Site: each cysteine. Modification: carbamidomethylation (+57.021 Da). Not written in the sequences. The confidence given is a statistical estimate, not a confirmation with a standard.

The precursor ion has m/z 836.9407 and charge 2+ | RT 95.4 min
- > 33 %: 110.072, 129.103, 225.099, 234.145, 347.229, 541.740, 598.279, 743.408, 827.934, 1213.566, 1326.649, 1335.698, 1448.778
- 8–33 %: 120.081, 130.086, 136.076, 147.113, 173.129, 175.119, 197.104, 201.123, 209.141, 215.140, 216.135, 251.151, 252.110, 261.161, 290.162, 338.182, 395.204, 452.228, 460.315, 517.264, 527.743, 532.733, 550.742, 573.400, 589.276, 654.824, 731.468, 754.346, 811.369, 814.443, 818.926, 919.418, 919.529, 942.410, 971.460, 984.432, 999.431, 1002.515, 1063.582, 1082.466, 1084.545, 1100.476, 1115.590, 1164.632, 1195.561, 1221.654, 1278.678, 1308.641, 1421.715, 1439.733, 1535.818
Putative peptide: HSLGGGTGSGMGTLLLSK (0.50) / HSLGGGTGSGMGTLLISK (0.50)
The sequence fits with Ile and with Leu.
Fragment ions, assuming the first: 110.07 -> imm H, 129.10 -> y1-H2O, 130.09 -> y1-NH3, 147.11 -> y1, 173.13 -> internal-SL-CO, 197.10 -> a2, 201.12 -> internal-SL, 215.14 -> internal-TL, 216.14 -> y2-H2O, 225.10 -> b2, 234.15 -> y2, 338.18 -> b3, 347.23 -> y3, 395.20 -> b4, 452.23 -> b5, 460.32 -> y4, 541.74 -> b13-H2O(2+), 550.74 -> b13(2+), 573.40 -> y5, 598.28 -> b14-H2O(2+), 654.82 -> b15-H2O(2+), 731.47 -> y7, 754.35 -> b9, 811.37 -> b10, 827.93 -> p-H2O(2+), 919.53 -> y9, 942.41 -> b11, 999.43 -> b12, 1063.58 -> y11, 1082.47 -> b13-H2O, 1100.48 -> b13, 1164.63 -> y12, 1195.56 -> b14-H2O, 1213.57 -> b14, 1221.65 -> y13, 1278.68 -> y14, 1308.64 -> b15-H2O, 1326.65 -> b15, 1335.70 -> y15, 1421.72 -> b16-H2O, 1439.73 -> b16, 1448.78 -> y16, 1535.82 -> y17

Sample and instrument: The sample comes from Homo sapiens. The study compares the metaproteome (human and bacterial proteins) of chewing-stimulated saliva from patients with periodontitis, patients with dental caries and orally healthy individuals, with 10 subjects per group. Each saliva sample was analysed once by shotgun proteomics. The sample: material: stimulated saliva; extract: LysC and trypsin digest; method: nano-LC C18 reversed phase, Q Exactive HF, top12 DDA HCD. Frag. method: HCD.